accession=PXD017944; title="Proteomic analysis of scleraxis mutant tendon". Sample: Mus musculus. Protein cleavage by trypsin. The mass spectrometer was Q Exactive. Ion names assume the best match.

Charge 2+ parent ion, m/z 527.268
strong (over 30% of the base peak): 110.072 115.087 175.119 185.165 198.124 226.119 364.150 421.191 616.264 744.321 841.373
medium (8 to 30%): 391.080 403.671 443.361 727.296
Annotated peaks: 616.264: y5 | 185.165: a2 | 841.373: y7 | 744.321: y6 | 175.119: y1 | 110.072: immonium H | 421.191: y7++ | 198.124: internal-PQ-CO | 364.150: y6-NH3++ | 226.119: internal-PQ | 727.296: y6-NH3
Likeliest peptide: VIPQGSC[Carbamidomethyl]HR - 99%
Bonds covered: 4 of 8; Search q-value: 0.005; Organism: Mus musculus; Neutral mass: 1052.521 Da